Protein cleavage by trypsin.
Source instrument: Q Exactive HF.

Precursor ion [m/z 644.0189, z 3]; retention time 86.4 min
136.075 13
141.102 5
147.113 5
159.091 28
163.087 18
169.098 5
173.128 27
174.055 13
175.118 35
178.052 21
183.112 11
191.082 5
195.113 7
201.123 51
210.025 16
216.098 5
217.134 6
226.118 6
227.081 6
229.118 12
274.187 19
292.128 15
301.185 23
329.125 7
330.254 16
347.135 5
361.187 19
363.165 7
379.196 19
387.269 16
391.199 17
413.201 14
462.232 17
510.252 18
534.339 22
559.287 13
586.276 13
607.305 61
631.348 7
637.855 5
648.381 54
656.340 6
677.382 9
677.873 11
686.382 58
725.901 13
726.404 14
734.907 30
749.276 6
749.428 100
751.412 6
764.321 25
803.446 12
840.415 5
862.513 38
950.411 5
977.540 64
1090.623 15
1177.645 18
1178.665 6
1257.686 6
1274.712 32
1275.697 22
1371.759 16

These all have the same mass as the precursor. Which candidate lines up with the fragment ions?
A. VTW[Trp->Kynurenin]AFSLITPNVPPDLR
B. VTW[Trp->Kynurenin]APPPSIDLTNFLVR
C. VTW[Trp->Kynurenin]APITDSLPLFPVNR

B: VTW[Trp->Kynurenin]APPPSIDLTNFLVR. Totals of matched b and y ions: 5 for A, 21 for B and 8 for C.

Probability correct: 90%
Peak labels: 749.43 y6, 977.54 y8, 607.31 internal-PPPSID, 686.38 y12 2+, 648.38 y5, 201.12 b2, 862.51 y7, 175.12 y1, 1274.71 y11, 734.91 y13 2+, 159.09 Imm-W, 173.13 a2, 534.34 y4, 379.20 internal-PPPS, 274.19 y2, 1177.65 y10, 510.25 internal-PPSID, 462.23 b4, 391.20 b3, 387.27 y3, 1371.76 y12, 1090.62 y9, 292.13 internal-TW[Trp->Kynurenin], 726.40 y13-H2O 2+ iso1, 413.20 internal-PSID, 725.90 y13-H2O 2+, 559.29 b5, 229.12 internal-ID, 183.11 b2-H2O, 677.87 y12-NH3 2+, 677.38 y12-H2O 2+, 195.11 internal-PP, 363.17 internal-TW[Trp->Kynurenin]A, 656.34 b6, 1257.69 y11-NH3, 637.86 y11 2+, 216.10 internal-TN, 169.10 internal-AP, 141.10 internal-AP-CO, 840.42 b8